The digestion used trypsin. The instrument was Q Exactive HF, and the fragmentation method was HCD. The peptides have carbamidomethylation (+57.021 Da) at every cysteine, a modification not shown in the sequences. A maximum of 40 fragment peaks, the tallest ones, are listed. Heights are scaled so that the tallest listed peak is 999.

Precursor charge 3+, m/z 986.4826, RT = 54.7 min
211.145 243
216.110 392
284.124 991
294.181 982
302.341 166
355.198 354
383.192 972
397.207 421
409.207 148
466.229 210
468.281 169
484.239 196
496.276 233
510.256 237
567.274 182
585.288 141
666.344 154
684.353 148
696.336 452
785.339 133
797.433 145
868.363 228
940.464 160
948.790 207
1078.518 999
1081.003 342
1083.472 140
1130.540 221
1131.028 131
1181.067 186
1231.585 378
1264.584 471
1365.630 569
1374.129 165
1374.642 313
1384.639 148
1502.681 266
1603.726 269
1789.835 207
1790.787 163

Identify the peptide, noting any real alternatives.
IPGEVTTVANSVWTHTGEPLGDWTDFK
Est. probability: 99%
Other possibilities: nothing close

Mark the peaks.
211.145 -> b2; 284.124 -> int. PGE; 294.181 -> y2; 383.192 -> int. PGEV; 397.207 -> b4; 409.207 -> y3; 468.281 -> a5; 484.239 -> int. PGEVT; 496.276 -> b5; 510.256 -> y4; 585.288 -> int. PGEVTT; 696.336 -> y5; 797.433 -> b8; 940.464 -> b18++; 948.790 -> y26+++; 1078.518 -> y9; 1081.003 -> y19++; 1130.540 -> y20++; 1181.067 -> y21++; 1231.585 -> y22++; 1264.584 -> y11; 1365.630 -> y12; 1502.681 -> y13; 1603.726 -> y14; 1789.835 -> y15